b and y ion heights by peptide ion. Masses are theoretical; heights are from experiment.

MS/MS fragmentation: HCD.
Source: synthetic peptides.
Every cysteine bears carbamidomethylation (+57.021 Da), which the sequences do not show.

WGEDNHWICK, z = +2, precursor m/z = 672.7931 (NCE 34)
1. 147.113,54 "y1+"
2. 244.108,13 "b2+"
3. 307.143,100 "y2+"
4. 372.187,4 "y5++"
5. 420.228,12 "y3+"
6. 429.208,5 "y6++"
7. 463.183,4 "b7++"
8. 551.243,3 "y8++"
9. 579.753,22 "y9++"
10. 606.307,22 "y4+"
11. 739.279,36 "b6+"
12. 743.366,10 "y5+"
13. 857.409,8 "y6+"
14. 925.359,20 "b7+"
15. 972.436,9 "y7+"
16. 1038.443,9 "b8+"
17. 1101.478,10 "y8+"
18. 1158.500,31 "y9+"
19. 1198.474,4 "b9+"

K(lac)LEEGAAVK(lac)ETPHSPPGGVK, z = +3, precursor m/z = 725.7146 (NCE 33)
1. 147.113,30 "y1+"
2. 314.207,52 "b2+"
3. 443.250,54 "b3+"
4. 457.277,13 "y5+"
5. 554.330,100 "y6+"
6. 572.293,9 "b4+"
7. 641.362,37 "y7+"
8. 653.344,21 "y12++"
9. 702.878,22 "y13++"
10. 738.396,22 "y14++"
11. 771.388,11 "b7+"
12. 778.421,9 "y8+"
13. 802.426,30 "y16++"
14. 866.947,17 "y17++"
15. 870.457,9 "b8+"
16. 875.473,81 "y9+"
17. 931.468,20 "y18++"
18. 976.521,22 "y10+"
19. 1105.564,43 "y11+"
20. 1305.680,51 "y12+"
21. 1404.748,14 "y13+"
22. 1475.785,10 "y14+"

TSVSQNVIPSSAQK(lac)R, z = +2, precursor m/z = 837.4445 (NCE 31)
1. 175.119,8 "y1+"
2. 189.087,6 "b2+"
3. 288.155,1 "b3+"
4. 375.187,7 "b4+"
5. 375.235,2 "y2+"
6. 423.227,1 "y7++"
7. 503.246,3 "b5+"
8. 503.294,1 "y3+"
9. 529.304,1 "y9++"
10. 574.331,4 "y4+"
11. 617.289,1 "b6+"
12. 650.354,1 "y11++"
13. 661.363,5 "y5+"
14. 716.357,8 "b7+"
15. 748.395,2 "y6+"
16. 829.441,5 "b8+"
17. 845.448,100 "y7+"
18. 958.532,28 "y8+"
19. 1057.600,7 "y9+"
20. 1171.643,17 "y10+"
21. 1299.702,3 "y11+"
22. 1386.734,1 "y12+"

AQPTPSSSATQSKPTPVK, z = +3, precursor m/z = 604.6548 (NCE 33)
1. 147.113,6 "y1+"
2. 200.103,28 "b2+"
3. 246.181,1 "y2+"
4. 297.156,1 "b3+"
5. 343.234,10 "y3+"
6. 444.282,1 "y4+"
7. 493.287,1 "y9++"
8. 541.334,10 "y5+"
9. 572.322,2 "y11++"
10. 615.838,7 "y12++"
11. 659.354,10 "y13++"
12. 669.429,3 "y6+"
13. 707.880,100 "y14++"
14. 756.461,7 "y7+"
15. 758.404,11 "y15++"
16. 806.931,18 "y16++"
17. 884.520,4 "y8+"
18. 985.568,10 "y9+"
19. 1056.605,6 "y10+"
20. 1143.637,7 "y11+"
21. 1230.669,6 "y12+"
22. 1317.701,6 "y13+"
23. 1414.754,13 "y14+"
24. 1515.801,1 "y15+"